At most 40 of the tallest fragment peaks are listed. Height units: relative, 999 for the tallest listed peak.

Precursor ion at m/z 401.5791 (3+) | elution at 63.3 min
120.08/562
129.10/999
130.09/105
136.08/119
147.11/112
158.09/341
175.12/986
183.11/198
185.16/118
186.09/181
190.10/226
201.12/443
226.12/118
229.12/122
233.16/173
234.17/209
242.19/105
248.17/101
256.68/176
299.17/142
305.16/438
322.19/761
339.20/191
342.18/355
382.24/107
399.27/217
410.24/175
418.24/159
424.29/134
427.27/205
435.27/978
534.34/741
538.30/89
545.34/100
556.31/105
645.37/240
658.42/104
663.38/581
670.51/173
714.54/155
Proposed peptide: IKNAIEVLFR - 98%
Mods: none; Formula: C56H95N15O14; Theoretical neutral mass: 1201.7183 Da; Mass error: -2.3 ppm; Share of listed intensity explained: 66%; Cleavages seen: 7 of 9; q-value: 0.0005; Residues whose order the peaks leave open: I1-K2, N3-A4
Peak labels:
| m/z | ion |
|---|---|
| 175.12 | y1 |
| 322.19 | y2 |
| 435.27 | y3 |
| 534.34 | y4 |
| 663.38 | y5 |
| 242.19 | b2 |
| 427.27 | b4 |
| 158.09 | y1-NH3 |
| 305.16 | y2-NH3 |
| 418.24 | y3-NH3 |
| 645.37 | y5-H2O |
| 339.20 | b3-NH3 |
| 410.24 | b4-NH3 |
| 399.27 | a4 |
| 186.09 | internal-NA |
| 201.12 | internal-EV-CO |
| 229.12 | internal-EV |
| 299.17 | internal-NAI |
| 120.08 | imm. F |

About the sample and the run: The proteins were cleaved with trypsin. Fragment spectra were generated by HCD and measured on Q Exactive.